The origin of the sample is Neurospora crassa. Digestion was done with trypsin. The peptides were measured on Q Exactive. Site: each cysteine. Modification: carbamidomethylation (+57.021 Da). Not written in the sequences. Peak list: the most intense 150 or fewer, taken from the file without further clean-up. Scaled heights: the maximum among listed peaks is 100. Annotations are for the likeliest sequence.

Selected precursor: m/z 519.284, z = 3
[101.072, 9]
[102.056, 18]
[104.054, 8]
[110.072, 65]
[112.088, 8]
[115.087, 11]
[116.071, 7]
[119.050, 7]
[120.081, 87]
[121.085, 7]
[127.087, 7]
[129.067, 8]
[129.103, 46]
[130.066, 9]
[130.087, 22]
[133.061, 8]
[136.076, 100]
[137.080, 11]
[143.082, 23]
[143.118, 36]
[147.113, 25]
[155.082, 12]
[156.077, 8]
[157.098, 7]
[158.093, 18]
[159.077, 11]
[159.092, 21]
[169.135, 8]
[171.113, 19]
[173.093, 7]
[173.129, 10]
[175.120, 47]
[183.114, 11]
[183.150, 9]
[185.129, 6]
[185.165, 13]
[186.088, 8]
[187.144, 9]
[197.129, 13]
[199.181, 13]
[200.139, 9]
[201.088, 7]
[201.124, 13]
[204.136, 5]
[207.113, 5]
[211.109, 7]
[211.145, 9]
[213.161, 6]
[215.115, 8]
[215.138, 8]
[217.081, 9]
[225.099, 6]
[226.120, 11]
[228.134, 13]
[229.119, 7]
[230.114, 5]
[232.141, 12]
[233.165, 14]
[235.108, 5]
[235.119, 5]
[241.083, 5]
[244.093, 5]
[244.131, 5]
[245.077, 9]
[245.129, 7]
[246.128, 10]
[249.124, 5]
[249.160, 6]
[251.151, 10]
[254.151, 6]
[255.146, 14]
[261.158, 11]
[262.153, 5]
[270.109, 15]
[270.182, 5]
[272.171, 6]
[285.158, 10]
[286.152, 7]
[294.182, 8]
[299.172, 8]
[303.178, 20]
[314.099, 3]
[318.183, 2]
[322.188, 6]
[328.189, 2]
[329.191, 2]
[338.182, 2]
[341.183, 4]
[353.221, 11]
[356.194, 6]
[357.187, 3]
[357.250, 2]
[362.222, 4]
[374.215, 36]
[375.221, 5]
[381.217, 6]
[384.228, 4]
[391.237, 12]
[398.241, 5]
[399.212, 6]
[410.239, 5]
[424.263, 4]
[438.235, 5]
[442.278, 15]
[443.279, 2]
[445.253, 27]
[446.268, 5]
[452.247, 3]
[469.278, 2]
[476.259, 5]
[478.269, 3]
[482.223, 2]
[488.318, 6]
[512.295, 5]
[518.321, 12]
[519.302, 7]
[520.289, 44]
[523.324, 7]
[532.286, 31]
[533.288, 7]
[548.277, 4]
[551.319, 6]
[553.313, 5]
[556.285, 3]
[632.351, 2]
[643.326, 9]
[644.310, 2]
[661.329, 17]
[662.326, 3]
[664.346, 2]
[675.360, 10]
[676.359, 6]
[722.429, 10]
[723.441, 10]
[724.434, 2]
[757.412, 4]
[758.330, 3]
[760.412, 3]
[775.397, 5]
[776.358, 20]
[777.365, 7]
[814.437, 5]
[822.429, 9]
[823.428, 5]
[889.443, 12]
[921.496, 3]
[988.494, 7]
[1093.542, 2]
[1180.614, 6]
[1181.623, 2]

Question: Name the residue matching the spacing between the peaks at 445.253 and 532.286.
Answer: The gap comes to 87.033. The residue that fits is serine (S), residue mass 87.032.

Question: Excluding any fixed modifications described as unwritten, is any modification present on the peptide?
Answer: None to report.

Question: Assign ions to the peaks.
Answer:
175.120  y1 +R
232.141  y2 +G
303.178  y3 +A
374.215  y4 +A
445.253  y5 +A
532.286  y6 +S
661.329  y7 +E
776.358  y8 +D
889.443  y9 +I
171.113  b2 +GL
398.241  b4 +LN
469.278  b5 +A
158.093  y1-NH3
215.115  y2-NH3
286.152  y3-NH3
357.187  y4-NH3
381.217  b4-NH3
452.247  b5-NH3
551.319  b6-NH3
143.118  a2
230.114  internal-SAA
270.182  internal-AVV
285.158  internal-NAV
299.172  internal-LNA
328.189  internal-VID
384.228  internal-NAVV
102.056  E immonium
112.088  R-NH3 immonium
375.221  y4 iso1
533.288  y6 iso1
777.365  y8 iso1

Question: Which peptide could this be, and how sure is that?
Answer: GLLNAVVIDESAAAGR (confidence 0.99)

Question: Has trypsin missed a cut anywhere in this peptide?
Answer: Count: 0.

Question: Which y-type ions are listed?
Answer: y1, y2, y3, y4, y5, y6, y7, y8 and y9.

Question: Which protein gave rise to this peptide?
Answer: Ornithine aminotransferase (ota, U9W8E1), residues 377 to 392.